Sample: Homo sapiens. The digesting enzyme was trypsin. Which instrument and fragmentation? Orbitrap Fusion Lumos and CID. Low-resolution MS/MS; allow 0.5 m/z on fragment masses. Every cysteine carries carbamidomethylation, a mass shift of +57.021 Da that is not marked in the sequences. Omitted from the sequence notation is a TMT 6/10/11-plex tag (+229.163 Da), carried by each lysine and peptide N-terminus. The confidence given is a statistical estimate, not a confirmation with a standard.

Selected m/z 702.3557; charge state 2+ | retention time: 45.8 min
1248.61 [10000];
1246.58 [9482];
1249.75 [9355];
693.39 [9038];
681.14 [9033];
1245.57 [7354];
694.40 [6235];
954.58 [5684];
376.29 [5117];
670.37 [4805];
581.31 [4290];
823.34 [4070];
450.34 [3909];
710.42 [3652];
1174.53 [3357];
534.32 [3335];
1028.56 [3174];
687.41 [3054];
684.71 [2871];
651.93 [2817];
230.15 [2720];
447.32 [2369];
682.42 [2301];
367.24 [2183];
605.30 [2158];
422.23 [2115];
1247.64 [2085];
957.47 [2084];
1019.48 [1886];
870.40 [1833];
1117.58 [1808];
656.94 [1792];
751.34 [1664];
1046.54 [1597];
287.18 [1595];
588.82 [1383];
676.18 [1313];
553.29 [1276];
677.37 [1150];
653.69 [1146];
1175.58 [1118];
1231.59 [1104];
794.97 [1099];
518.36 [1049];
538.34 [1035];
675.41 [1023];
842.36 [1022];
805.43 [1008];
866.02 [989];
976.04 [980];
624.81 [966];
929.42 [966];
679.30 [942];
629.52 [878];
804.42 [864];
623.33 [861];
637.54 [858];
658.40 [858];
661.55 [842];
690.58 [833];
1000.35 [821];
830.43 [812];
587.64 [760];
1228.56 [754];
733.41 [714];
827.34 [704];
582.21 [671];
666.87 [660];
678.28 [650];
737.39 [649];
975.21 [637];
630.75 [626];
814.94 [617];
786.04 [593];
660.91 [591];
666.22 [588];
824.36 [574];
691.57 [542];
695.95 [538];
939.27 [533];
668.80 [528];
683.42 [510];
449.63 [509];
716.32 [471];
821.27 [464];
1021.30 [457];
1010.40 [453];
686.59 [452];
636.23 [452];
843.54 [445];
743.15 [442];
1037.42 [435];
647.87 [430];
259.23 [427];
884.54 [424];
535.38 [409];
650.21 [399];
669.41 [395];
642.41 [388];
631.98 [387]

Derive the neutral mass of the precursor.
Taking the proton mass 1.00728 off the m/z and then multiplying by 2 gives 1402.697 Da.

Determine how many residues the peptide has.
Length: 8 residues.

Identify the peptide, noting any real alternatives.
GYMECSAK
How sure: very high, 99%

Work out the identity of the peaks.
259.23 is a1; 287.18 is b1; 376.29 is y1; 422.23 is a2; 447.32 is y2; 450.34 is b2; 534.32 is y3; 535.38 is y3 13C; 553.29 is a3; 581.31 is b3; 582.21 is b3 13C; 693.39 is parent-H2O(2+); 694.40 is y4; 710.42 is b4; 805.43 is y5-H2O; 823.34 is y5; 824.36 is y5 13C; 870.40 is b5; 939.27 is b6-H2O; 954.58 is y6; 957.47 is b6; 1010.40 is b7-H2O; 1028.56 is b7; 1117.58 is y7

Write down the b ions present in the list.
b1, b2, b3, b4, b5, b6 and b7.

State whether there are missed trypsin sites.
None.